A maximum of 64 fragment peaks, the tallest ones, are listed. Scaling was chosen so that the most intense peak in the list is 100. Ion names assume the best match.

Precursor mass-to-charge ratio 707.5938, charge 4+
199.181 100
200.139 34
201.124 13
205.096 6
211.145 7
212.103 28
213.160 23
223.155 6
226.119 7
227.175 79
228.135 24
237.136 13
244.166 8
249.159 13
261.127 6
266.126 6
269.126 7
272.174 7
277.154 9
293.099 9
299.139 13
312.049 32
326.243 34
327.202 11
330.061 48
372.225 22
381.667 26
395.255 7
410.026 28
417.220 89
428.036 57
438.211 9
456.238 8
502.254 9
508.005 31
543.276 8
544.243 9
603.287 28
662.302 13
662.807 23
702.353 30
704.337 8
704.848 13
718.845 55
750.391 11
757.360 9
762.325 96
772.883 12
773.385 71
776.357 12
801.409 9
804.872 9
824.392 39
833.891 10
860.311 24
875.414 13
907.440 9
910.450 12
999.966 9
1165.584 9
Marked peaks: 199.181 a2 | 417.220 y4 | 227.175 b2 | 773.385 y8 | 824.392 y16-H2O++ | 326.243 b3 | 702.353 y7 | 603.287 y6 | 910.450 y9 | 772.883 y15-CH4SO++ | 804.872 y15++
Proposed peptides:
1) ILVLYYSM(+15.99)YGHIETM(+15.99)AHAVADGANR, probability 90%
Modifications: oxidation on M8 and oxidation on M15
Elemental formula: C125H191N33O38S2
Calculated monoisotopic mass: 2826.3469 Da
Precursor error: -0.3 ppm
Cleavages seen: 8 of 24
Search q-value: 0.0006
Order taken from the database: L4-G10, H11-A16, A20-D21, G22-R25

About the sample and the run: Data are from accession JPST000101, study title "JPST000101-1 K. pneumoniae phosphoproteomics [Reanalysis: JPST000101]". The sample was prepared from Klebsiella pneumoniae. Conditions of this sample: extract: phosphopeptide enrichment. Enzymatic digestion was performed using trypsin. Measured on TripleTOF 5600.